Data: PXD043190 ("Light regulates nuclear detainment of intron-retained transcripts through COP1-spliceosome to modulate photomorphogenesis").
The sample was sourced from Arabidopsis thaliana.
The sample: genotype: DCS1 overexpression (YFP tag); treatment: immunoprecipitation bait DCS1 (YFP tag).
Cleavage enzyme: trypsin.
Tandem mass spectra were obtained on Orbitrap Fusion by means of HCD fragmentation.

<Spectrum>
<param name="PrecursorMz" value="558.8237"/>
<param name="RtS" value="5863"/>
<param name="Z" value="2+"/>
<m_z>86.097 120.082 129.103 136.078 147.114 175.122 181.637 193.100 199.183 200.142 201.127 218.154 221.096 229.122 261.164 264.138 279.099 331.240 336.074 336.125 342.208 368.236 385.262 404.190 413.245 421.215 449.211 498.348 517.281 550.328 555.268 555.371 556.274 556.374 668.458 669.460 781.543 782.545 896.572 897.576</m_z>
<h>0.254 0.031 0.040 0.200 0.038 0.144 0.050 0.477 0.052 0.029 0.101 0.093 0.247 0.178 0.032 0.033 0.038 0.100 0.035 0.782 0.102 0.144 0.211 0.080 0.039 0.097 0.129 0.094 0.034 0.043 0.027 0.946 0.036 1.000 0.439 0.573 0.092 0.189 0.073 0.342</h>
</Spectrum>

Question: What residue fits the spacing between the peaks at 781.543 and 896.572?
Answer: The gap is 115.029, which matches aspartate (D), residue mass 115.027.

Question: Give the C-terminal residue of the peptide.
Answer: R, arginine.

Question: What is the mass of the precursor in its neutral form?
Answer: 1115.633 Da; that is (m/z − 1.00728) times 2.

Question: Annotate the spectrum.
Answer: y1 +R 175.122, y3 +PL 385.262, y4 +L 498.348, y5 +G 555.371, y6 +I 668.458, y7 +L 781.543, y8 +D 896.572, b2 +GY 221.096, b3 +D 336.125, b4 +L 449.211, y3-NH3 368.236, a2 193.100, a4 421.215, int DL-CO 201.127, int DL 229.122, int DLI 342.208, imm(L/I) 86.097, imm(Y) 136.078

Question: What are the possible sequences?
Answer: GYDLIGLPLR, very high, 99%

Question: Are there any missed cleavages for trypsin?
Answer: No, none.